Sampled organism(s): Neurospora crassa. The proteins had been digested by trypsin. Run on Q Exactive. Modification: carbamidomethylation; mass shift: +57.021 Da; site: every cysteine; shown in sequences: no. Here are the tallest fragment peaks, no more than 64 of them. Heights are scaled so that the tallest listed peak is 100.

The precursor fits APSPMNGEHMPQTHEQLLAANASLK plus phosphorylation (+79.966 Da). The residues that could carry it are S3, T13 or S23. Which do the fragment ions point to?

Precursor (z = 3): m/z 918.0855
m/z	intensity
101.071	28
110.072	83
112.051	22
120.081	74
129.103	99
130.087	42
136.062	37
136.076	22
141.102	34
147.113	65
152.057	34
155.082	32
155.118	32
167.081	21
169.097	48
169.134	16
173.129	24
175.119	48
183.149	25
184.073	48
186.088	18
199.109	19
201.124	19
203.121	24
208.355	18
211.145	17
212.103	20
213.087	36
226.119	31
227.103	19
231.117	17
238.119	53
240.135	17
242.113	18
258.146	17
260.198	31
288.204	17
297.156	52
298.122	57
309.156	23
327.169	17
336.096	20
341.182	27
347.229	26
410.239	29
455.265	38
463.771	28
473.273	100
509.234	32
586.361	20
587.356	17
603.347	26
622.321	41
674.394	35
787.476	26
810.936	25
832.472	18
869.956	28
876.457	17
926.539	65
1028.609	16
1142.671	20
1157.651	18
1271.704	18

The assignment to S3 agrees with b3 at 336.096, y15^2 at 810.936 and y16^2 at 876.457, while the assignment to T13 does not. It is S3, and not S23, that fits y3 at 347.229, y6 at 603.347 and y8 at 787.476. S3 bears the modification, and the peptide is APS[+79.9663]PMNGEHMPQTHEQLLAANASLK.

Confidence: very likely, 90%
Explained peaks:
101.071: immonium Q
110.072: immonium H
129.103: y1-18
130.087: y1-17
141.102: a2
147.113: y1
169.097: b2
201.124: y4-17^2
238.119: b3-98
258.146: y5-17^2
260.198: y2
309.156: PQT-18 internal
327.169: PQT internal
336.096: b3
347.229: y3
603.347: y6
787.476: y8
810.936: y15^2
876.457: y16^2
1028.609: y10
1157.651: y11